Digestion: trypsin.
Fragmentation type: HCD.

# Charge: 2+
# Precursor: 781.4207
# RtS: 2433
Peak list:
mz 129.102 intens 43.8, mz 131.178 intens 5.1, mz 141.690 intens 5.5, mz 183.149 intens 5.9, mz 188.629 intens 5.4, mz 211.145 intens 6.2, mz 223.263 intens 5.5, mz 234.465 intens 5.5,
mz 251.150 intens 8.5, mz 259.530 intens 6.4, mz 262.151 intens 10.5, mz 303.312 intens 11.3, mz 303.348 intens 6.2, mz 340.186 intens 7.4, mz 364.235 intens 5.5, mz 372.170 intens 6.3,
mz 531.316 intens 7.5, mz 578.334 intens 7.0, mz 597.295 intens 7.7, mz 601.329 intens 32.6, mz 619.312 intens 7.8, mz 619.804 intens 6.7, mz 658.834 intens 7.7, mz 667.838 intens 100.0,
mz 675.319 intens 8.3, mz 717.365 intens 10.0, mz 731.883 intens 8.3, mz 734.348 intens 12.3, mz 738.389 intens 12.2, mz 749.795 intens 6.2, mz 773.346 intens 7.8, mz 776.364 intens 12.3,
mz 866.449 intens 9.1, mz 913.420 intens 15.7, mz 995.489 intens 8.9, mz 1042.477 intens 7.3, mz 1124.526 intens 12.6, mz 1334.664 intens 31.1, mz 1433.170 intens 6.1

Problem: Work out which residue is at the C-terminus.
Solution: Arginine, symbol R.

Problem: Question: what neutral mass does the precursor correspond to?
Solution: The neutral mass is 1560.827 Da, from (m/z − 1.00728) × 2.

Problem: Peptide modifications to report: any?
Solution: Modifications to report: none.

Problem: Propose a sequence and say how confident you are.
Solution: VKPLEEQHPLESR
Est. probability: 99%

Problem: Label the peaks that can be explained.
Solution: b2-NH3 211.15, y2 262.15, b6-NH3++ 340.19, y5 601.33, y10++ 619.31, y11-H2O++ 658.83, y11++ 667.84, y12++ 731.88, int(PLEEQH) 734.35, y6 738.39, y7 866.45, y8 995.49, y9 1124.53, y11 1334.66

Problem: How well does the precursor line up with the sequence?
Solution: The expected m/z is 781.4203, making the error +0.5 ppm.

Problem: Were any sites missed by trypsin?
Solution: No, none.